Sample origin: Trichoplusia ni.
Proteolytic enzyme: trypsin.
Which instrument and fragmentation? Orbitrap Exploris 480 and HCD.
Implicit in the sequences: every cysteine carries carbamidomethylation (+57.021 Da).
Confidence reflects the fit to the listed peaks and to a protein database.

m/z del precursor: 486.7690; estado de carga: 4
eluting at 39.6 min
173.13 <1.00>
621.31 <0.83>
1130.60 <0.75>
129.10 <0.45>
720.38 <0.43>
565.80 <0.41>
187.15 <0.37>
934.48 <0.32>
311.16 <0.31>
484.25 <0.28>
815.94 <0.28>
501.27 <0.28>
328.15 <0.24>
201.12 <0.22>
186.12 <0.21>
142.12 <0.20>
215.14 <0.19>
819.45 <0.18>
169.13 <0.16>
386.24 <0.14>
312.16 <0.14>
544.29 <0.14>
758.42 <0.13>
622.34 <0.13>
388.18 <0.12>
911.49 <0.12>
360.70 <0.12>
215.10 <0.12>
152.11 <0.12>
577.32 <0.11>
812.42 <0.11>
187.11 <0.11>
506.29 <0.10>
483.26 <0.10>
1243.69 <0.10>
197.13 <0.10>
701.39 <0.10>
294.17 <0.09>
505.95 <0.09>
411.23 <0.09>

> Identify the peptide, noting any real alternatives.
LTVDSGKLPVDVVHRPPD (near certain)

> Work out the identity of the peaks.
- y3, 328.15
- y4, 484.25
- y5, 621.31
- y5++, 311.16
- y6, 720.38
- y6++, 360.70
- y7, 819.45
- y8, 934.48
- y10, 1130.60
- y10++, 565.80
- y11, 1243.69
- y11++, 622.34
- y14++, 758.42
- y14+++, 505.95
- y15++, 815.94
- y15+++, 544.29
- y16+++, 577.32
- b2, 215.14
- b7, 701.39
- b2-H2O, 197.13
- b4-H2O, 411.23
- a2, 187.15
- int(TV-CO), 173.13
- int(GK), 186.12
- int(VD-CO), 187.11
- int(TV), 201.12
- int(VD), 215.10
- int(HR), 294.17
- int(PVD), 312.16
- int(SGKL), 386.24
- int(DSGK), 388.18
- y14+++ iso1, 506.29

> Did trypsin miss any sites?
1 altogether: after K7.

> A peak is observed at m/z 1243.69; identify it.
m/z 1243.69 is assigned as y11, that is, the last 11 residues (LPVDVVHRPPD), charge 1+.

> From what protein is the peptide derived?
Uncharacterized protein LOC113496134 (LOC113496134, A0A7E5VRY9), residues 1033 to 1050.

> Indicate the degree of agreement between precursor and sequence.
The calculated value is m/z 486.7692, and the resulting error is -0.4 ppm.